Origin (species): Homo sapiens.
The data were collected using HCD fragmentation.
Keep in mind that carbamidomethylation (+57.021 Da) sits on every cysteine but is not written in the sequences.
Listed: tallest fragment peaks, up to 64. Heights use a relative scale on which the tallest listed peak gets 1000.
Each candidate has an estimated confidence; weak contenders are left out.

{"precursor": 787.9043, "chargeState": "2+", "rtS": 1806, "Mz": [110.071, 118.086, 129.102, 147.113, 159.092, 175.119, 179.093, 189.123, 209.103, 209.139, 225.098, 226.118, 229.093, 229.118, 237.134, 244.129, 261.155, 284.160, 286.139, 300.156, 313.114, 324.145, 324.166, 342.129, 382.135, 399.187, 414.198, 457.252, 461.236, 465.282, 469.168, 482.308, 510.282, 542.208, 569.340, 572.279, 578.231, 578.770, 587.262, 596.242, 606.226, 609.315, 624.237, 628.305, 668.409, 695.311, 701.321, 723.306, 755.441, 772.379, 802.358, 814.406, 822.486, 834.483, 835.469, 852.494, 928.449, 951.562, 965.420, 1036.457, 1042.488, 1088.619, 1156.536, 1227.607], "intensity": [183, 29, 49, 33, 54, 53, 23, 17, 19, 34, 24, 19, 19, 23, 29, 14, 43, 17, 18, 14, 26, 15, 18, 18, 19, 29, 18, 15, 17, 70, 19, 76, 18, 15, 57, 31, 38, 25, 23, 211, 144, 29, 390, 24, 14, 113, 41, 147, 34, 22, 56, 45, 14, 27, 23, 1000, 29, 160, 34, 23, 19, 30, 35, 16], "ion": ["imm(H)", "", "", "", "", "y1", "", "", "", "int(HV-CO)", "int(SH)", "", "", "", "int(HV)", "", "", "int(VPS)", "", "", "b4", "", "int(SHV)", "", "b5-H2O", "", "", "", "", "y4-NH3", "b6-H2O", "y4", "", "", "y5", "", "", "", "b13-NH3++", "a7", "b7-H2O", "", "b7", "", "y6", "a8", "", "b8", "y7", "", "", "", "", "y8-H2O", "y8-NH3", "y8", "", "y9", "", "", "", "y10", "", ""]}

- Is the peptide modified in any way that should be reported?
  Yes, specifically cyclisation to pyroglutamate on the N-terminus.

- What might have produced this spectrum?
  (-17.03)-QGSGSSHVPSVSPPIR
P(correct): 99%